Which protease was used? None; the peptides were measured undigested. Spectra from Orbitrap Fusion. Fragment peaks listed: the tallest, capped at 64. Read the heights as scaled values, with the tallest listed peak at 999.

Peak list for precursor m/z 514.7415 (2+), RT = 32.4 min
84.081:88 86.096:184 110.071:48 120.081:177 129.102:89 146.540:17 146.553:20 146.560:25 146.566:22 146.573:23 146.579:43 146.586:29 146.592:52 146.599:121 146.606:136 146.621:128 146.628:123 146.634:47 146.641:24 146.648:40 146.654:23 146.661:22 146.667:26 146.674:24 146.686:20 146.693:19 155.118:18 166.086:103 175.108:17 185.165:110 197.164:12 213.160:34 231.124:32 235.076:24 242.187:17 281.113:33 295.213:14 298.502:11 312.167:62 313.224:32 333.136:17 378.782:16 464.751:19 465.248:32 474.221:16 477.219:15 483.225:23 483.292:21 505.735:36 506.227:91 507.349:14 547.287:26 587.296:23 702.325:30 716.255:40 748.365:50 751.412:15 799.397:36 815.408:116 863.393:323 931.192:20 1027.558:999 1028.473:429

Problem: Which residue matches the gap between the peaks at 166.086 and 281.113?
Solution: The two peaks differ by 115.027; this matches aspartate (D), residue mass 115.027.

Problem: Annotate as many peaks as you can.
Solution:
ion	m/z
imm(K-NH3)	84.081
imm(L/I)	86.096
imm(F)	120.081
y1	166.086
b2	242.187
y2	281.113
b3-H2O	295.213
b3	313.224
b5-CH4SO	483.292
prec-H2O^2	505.735
prec-NH3^2	506.227
b5	547.287
y6	716.255
b7	748.365
b8-CH4SO	799.397
b8	863.393
prec	1028.473

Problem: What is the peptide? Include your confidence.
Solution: KLASM(ox)SNDF (confidence 99%)

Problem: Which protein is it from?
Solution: Syntaxin-5 (STX5, Q13190), residues 182 to 190.

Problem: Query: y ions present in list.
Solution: y1, y2 and y6.

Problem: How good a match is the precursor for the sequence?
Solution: The theoretical m/z is 514.7395, which gives an error of +3.9 ppm.